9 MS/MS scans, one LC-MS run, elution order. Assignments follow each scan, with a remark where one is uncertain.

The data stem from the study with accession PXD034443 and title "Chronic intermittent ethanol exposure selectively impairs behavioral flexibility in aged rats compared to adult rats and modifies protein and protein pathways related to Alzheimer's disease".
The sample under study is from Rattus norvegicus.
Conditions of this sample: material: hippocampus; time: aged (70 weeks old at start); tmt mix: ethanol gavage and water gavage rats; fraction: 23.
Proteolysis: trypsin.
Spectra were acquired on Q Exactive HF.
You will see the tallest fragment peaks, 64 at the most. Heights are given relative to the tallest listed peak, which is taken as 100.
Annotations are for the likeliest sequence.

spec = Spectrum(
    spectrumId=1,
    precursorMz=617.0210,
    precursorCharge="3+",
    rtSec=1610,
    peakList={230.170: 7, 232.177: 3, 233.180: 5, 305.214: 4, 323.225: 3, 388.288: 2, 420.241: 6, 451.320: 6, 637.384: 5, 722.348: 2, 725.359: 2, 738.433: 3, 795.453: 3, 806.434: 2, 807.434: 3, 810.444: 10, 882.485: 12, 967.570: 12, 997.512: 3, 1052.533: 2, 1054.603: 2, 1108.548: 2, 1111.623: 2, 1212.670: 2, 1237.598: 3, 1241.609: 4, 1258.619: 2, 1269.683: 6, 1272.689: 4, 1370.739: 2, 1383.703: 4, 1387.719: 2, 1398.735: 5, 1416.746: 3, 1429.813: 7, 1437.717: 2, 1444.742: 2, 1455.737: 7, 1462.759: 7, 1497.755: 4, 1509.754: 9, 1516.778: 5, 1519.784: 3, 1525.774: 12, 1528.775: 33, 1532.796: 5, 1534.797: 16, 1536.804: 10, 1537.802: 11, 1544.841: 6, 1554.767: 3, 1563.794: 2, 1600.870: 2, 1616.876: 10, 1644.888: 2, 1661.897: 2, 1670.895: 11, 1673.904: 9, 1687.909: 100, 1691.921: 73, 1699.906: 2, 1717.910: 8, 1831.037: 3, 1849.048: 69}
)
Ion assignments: [(451.32, "y(1) +K(tmtpro)"), (637.38, "y(3) +GE"), (738.43, "y(4) +T"), (795.45, "y(5) +G"), (882.49, "y(6) +S"), (997.51, "y(7) +N(deam)"), (1429.81, "y(8) +K(tmtpro)"), (420.24, "b(1) +(tmtpro)-D"), (967.57, "b(3) +K(tmtpro)N(deam)"), (1054.60, "b(4) +S"), (1111.62, "b(5) +G"), (1212.67, "b(6) +T"), (1269.68, "b(7) +G"), (1398.74, "b(8) +E"), (1370.74, "a(8)"), (1849.05, "p"), (305.21, "tag ion")]
Top candidate: (tmtpro)-DK(tmtpro)N(deam)SGTGEK(tmtpro)
Conf.: good, 90%
Lower-ranked matches: none in contention
Modifications: a TMTpro tag on the N-terminus, a TMTpro tag on K2, deamidation on N3 and a TMTpro tag on K9 | Bonds covered: 8 of 8

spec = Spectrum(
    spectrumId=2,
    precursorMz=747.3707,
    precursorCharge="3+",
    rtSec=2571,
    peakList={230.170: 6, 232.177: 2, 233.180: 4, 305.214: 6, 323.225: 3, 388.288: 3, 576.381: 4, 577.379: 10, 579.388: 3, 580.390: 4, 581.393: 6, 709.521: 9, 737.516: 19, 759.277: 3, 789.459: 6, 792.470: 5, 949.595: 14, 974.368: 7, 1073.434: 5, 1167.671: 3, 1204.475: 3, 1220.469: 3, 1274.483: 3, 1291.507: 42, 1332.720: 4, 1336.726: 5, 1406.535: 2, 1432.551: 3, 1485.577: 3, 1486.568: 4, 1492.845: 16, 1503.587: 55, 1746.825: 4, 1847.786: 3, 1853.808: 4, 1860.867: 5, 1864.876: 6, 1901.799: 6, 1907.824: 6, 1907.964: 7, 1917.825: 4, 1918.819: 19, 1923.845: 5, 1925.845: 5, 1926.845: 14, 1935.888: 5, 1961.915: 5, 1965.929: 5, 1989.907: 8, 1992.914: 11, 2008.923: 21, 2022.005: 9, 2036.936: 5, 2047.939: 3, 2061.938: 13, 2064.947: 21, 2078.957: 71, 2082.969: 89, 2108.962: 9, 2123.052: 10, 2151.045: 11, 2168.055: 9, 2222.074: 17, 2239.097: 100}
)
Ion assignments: [(759.28, "y(7)"), (974.37, "y(9) +TN"), (1073.43, "y(10) +V"), (1204.48, "y(11) +M"), (1291.51, "y(12) +S"), (1406.54, "y(13) +D"), (1503.59, "y(14) +P"), (737.52, "b(1) +(tmtpro)-K(tmtpro)"), (949.60, "b(3) +PD"), (1167.67, "b(5) +SM"), (1907.96, "b(12)"), (2022.01, "b(13) +N"), (2151.05, "b(14) +E"), (1274.48, "y(12)-NH3"), (1485.58, "y(14)-H2O"), (1486.57, "y(14)-NH3"), (709.52, "a(1)"), (2123.05, "a(14)"), (305.21, "tag ion")]
Top candidate: (tmtpro)-K(tmtpro)PDSMVTNSSTENEA plus a sodium ion in place of a proton (+21.982 Da), site not determined
Conf.: good, 90%
Lower-ranked matches: none in contention

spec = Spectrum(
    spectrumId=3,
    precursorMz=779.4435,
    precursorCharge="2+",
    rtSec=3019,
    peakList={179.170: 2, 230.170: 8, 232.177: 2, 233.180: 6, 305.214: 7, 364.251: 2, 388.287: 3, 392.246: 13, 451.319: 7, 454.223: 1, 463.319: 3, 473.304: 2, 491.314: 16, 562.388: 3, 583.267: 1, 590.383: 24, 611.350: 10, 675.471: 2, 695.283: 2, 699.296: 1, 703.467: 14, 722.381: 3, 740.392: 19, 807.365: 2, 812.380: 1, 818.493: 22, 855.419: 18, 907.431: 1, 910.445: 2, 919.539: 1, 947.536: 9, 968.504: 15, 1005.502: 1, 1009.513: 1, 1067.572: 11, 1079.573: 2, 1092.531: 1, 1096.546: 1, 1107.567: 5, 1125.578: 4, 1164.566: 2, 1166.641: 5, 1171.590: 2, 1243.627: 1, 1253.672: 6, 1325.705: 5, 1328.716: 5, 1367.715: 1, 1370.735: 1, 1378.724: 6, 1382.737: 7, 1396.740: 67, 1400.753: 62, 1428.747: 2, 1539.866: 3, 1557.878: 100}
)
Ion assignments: [(451.32, "y(1) +K(tmtpro)"), (611.35, "y(2) +C(cam)"), (740.39, "y(3) +E"), (855.42, "y(4) +D"), (968.50, "y(5) +I"), (1067.57, "y(6) +V"), (1166.64, "y(7) +V"), (392.25, "b(1) +(tmtpro)-S"), (491.31, "b(2) +V"), (590.38, "b(3) +V"), (703.47, "b(4) +I"), (818.49, "b(5) +D"), (947.54, "b(6) +E"), (1107.57, "b(7) +C(cam)"), (722.38, "y(3)-H2O"), (473.30, "b(2)-H2O"), (364.25, "a(1)"), (463.32, "a(2)"), (562.39, "a(3)"), (675.47, "a(4)"), (919.54, "a(6)"), (1079.57, "a(7)"), (1557.88, "p"), (305.21, "tag ion")]
Top candidate: (tmtpro)-SVVIDEC(cam)K(tmtpro)
Conf.: firm, 99%
Lower-ranked matches: none in contention
Modifications: a TMTpro tag on the N-terminus, carbamidomethylation on C7 and a TMTpro tag on K8 | Bonds covered: 7 of 7

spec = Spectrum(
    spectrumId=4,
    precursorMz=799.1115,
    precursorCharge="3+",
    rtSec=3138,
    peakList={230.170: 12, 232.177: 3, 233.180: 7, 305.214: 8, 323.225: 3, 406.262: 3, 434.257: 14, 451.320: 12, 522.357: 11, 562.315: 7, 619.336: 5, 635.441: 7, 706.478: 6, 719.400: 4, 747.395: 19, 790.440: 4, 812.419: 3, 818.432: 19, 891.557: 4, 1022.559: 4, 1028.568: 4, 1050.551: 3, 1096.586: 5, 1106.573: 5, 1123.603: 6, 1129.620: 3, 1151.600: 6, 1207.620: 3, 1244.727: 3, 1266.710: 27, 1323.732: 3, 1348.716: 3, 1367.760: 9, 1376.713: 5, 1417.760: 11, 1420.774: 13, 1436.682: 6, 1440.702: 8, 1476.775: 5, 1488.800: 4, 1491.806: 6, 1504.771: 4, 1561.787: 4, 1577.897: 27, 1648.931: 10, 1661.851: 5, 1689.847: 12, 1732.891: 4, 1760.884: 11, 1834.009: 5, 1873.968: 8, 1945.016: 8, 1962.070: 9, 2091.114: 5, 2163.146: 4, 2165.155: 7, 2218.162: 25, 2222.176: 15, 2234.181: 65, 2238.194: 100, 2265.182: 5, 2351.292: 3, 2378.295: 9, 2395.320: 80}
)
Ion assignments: -
Top candidate: unknown

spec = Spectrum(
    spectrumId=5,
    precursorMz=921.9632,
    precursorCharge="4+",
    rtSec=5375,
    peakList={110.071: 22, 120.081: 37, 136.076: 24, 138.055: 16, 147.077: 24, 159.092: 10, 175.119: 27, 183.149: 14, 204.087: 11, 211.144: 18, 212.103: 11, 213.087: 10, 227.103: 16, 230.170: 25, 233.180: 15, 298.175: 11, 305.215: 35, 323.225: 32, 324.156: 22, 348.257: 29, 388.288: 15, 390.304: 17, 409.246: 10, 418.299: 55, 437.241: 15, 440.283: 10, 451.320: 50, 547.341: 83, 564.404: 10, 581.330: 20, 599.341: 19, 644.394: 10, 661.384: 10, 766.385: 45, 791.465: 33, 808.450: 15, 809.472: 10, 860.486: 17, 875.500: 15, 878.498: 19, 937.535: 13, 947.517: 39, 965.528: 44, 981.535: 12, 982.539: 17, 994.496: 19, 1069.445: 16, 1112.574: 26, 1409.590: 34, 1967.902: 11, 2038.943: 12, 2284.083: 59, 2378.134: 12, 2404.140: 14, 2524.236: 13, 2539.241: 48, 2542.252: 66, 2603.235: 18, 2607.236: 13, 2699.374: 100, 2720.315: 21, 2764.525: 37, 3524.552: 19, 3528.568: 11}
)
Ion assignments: [(147.08, "y(1) +Q"), (1069.45, "y(11)"), (1409.59, "y(14) +PQD"), (2284.08, "y(19)"), (2720.32, "y(23)"), (418.30, "b(1) +(tmtpro)-I"), (547.34, "b(2) +E"), (644.39, "b(3) +P"), (791.47, "b(4) +F"), (878.50, "b(5) +S"), (965.53, "b(6) +S"), (860.49, "b(5)-H2O"), (947.52, "b(6)-H2O"), (390.30, "a(1)"), (937.54, "a(6)"), (324.16, "int. PPE"), (437.24, "int. PPEL"), (875.50, "int. PDVMK(tmtpro)"), (120.08, "immonium F"), (305.22, "tag ion")]
Top candidate: (tmtpro)-IEPFSSPPELPDVMK(tmtpro)PQDSGGSANEQAVQ + a sodium ion in place of a proton (+21.982 Da) (site open)
Conf.: tentative, 40%
Lower-ranked matches: none in contention

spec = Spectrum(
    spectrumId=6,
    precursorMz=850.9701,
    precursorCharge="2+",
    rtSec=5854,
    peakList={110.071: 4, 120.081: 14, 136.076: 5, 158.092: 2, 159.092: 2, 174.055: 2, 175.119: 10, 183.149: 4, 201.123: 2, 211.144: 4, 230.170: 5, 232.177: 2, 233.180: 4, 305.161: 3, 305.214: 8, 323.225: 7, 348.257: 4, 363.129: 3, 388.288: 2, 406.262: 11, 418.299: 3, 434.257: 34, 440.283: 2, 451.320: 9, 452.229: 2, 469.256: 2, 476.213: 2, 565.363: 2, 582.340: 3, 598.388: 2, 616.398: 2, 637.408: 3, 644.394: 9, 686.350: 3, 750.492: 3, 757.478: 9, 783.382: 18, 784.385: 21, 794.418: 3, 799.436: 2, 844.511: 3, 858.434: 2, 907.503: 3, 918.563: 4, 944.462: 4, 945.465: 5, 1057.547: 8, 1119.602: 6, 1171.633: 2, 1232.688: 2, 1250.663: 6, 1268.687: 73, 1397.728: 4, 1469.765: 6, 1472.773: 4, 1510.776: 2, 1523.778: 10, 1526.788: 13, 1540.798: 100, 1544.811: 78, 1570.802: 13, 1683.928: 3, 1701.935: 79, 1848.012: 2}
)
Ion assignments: [(175.12, "y(1) +R"), (469.26, "y(3) +FF"), (582.34, "y(4) +L"), (944.46, "y(7) +SGW(diox)"), (1057.55, "y(8) +I"), (434.26, "b(1) +(tmtpro)-E"), (644.39, "b(3) +PL"), (757.48, "b(4) +I"), (844.51, "b(5) +S"), (1119.60, "b(7) +GW(diox)"), (1232.69, "b(8) +L"), (158.09, "y(1)-NH3"), (305.16, "y(2)-NH3"), (452.23, "y(3)-NH3"), (783.38, "y(5)-NH3"), (1250.66, "y(10)-NH3"), (406.26, "a(1)"), (616.40, "a(3)"), (363.13, "int. SGW(diox)"), (476.21, "int. ISGW(diox)"), (686.35, "int. PLISGW(diox)"), (120.08, "immonium F"), (159.09, "immonium W"), (305.21, "tag ion")]
Top candidate: (tmtpro)-EPLISGW(diox)LFFR
Conf.: good, 90%
Lower-ranked matches: none in contention
Modifications: a TMTpro tag on the N-terminus and dioxidation on W7 | Bonds covered: 7 of 10

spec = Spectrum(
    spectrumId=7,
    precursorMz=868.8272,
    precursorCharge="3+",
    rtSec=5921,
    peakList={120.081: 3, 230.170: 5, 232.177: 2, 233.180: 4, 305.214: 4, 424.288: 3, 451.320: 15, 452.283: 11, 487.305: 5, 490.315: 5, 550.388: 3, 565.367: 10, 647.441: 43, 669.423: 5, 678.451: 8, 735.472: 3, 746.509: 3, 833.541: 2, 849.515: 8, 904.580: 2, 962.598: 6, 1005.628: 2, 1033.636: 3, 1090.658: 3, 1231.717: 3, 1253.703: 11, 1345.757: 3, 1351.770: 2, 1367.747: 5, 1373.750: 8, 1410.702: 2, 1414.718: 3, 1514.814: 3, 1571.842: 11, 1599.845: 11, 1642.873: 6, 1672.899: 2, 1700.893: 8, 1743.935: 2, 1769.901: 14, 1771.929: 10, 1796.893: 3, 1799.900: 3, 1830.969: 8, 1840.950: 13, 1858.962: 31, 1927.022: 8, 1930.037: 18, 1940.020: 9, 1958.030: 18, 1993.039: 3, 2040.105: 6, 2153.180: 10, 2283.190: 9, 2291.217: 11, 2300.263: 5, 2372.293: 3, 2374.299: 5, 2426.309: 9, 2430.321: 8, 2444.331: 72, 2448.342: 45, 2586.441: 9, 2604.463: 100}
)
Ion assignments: [(451.32, "y(1) +K(tmtpro)"), (550.39, "y(2) +V"), (647.44, "y(3) +P"), (746.51, "y(4) +V"), (833.54, "y(5) +S"), (904.58, "y(6) +A"), (1005.63, "y(7) +T"), (1253.70, "y(9) +PE(na)"), (1367.75, "y(10) +N"), (1514.81, "y(11) +F"), (1571.84, "y(12) +G"), (1642.87, "y(13) +A"), (1927.02, "y(16) +GNL"), (2040.11, "y(17) +L"), (2153.18, "y(18) +L"), (452.28, "b(1) +(tmtpro)-F"), (565.37, "b(2) +L"), (678.45, "b(3) +L"), (735.47, "b(4) +G"), (849.52, "b(5) +N"), (962.60, "b(6) +L"), (1033.64, "b(7) +A"), (1090.66, "b(8) +G"), (1351.77, "b(10) +FN"), (1599.85, "b(12) +PE(na)"), (1700.89, "b(13) +T"), (1771.93, "b(14) +A"), (1858.96, "b(15) +S"), (1958.03, "b(16) +V"), (1840.95, "b(15)-H2O"), (1940.02, "b(16)-H2O"), (424.29, "a(1)"), (1672.90, "a(13)"), (1743.94, "a(14)"), (1830.97, "a(15)"), (1930.04, "a(16)"), (2604.46, "p"), (120.08, "immonium F"), (305.21, "tag ion")]
Top candidate: (tmtpro)-FLLGNLAGFNPETASVPVK(tmtpro) with a sodium ion in place of a proton (+21.982 Da) (unlocalised)
Conf.: good, 90%
Lower-ranked matches: none in contention

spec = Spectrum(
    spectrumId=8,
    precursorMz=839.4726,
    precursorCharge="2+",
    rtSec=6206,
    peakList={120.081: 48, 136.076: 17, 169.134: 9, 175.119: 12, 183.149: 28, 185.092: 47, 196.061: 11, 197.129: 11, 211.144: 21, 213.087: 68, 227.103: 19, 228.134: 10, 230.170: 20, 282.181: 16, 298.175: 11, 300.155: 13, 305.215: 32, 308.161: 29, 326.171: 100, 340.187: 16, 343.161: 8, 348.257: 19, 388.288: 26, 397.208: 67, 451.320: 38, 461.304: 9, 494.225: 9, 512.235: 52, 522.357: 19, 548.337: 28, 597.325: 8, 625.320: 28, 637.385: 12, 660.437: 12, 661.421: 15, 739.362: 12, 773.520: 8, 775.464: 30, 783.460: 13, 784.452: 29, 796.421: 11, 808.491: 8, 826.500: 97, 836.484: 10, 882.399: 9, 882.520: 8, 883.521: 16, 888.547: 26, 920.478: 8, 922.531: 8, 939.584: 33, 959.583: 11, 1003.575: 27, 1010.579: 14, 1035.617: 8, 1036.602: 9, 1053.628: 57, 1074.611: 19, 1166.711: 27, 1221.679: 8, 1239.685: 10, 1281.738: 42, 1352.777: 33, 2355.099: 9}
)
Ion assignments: [(826.50, "y(4)"), (939.58, "y(5) +I"), (1053.63, "y(6) +N"), (1166.71, "y(7) +L"), (1281.74, "y(8) +D"), (1352.78, "y(9) +A"), (213.09, "b(2) +DP"), (326.17, "b(3) +L"), (397.21, "b(4) +A"), (512.24, "b(5) +D"), (625.32, "b(6) +L"), (739.36, "b(7) +N"), (808.49, "y(4)-H2O"), (1035.62, "y(6)-H2O"), (1036.60, "y(6)-NH3"), (308.16, "b(3)-H2O"), (494.23, "b(5)-H2O"), (185.09, "a(2)"), (298.18, "a(3)"), (597.33, "a(6)"), (183.15, "int. PL-CO"), (211.14, "int. PL"), (228.13, "int. LN"), (282.18, "int. PLA"), (300.16, "int. LAD"), (343.16, "int. DLN"), (548.34, "int. K(tmtpro)D"), (660.44, "int. NIK(tmtpro)"), (661.42, "int. IK(tmtpro)D"), (773.52, "int. LNIK(tmtpro)"), (775.46, "int. NIK(tmtpro)D"), (120.08, "immonium F"), (305.22, "tag ion")]
Top candidate: DPLADLNIK(tmtpro)DFL
Conf.: firm, 99%
Lower-ranked matches: none in contention
Modifications: a TMTpro tag on K9 | Bonds covered: 7 of 11

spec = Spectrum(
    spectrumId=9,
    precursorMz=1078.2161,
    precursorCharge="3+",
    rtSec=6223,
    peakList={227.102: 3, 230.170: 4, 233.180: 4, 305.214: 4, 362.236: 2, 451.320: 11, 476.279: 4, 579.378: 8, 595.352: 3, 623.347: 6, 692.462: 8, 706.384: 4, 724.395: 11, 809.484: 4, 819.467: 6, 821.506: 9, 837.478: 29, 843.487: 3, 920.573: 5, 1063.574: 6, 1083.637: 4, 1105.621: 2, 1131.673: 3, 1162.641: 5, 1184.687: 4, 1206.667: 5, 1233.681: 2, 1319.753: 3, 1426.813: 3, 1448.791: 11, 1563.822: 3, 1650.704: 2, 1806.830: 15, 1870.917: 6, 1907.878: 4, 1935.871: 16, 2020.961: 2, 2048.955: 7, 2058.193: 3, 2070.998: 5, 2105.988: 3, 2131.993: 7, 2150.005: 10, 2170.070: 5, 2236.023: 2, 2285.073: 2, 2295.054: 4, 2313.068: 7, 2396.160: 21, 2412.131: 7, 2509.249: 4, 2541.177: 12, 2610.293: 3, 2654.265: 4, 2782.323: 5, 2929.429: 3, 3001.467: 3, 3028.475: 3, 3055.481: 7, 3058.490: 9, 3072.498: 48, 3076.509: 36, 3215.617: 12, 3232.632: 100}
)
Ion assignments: [(451.32, "y(1) +K(tmtpro)"), (579.38, "y(2) +Q"), (692.46, "y(3) +L"), (821.51, "y(4) +E"), (920.57, "y(5) +V"), (1083.64, "y(6) +Y"), (1184.69, "y(7) +T"), (1426.81, "y(9) +EI"), (1563.82, "y(10) +D(na)"), (1870.92, "y(12) +C(cam)F"), (2071.00, "y(14) +AE"), (2170.07, "y(15) +V"), (2396.16, "y(17) +PE"), (2509.25, "y(18) +L"), (2610.29, "y(19) +T"), (362.24, "b(1) +(tmtpro)-G"), (476.28, "b(2) +N"), (623.35, "b(3) +F"), (724.40, "b(4) +T"), (837.48, "b(5) +L"), (1063.57, "b(7) +PE"), (1162.64, "b(8) +V"), (1233.68, "b(9) +A"), (1806.83, "b(13)"), (1935.87, "b(14) +E"), (2048.96, "b(15) +I"), (2150.01, "b(16) +T"), (2313.07, "b(17) +Y"), (2412.13, "b(18) +V"), (2541.18, "b(19) +E"), (2654.27, "b(20) +L"), (2782.32, "b(21) +Q"), (706.38, "b(4)-H2O"), (819.47, "b(5)-H2O"), (2131.99, "b(16)-H2O"), (2295.05, "b(17)-H2O"), (595.35, "a(3)"), (809.48, "a(5)"), (1907.88, "a(14)"), (2020.96, "a(15)"), (2285.07, "a(17)"), (3232.63, "p"), (227.10, "int. PE"), (305.21, "tag ion")]
Top candidate: (tmtpro)-GNFTLPEVAEC(cam)FDEITYVELQK(tmtpro) + a sodium ion in place of a proton (+21.982 Da) (site open)
Conf.: good, 90%
Lower-ranked matches: none in contention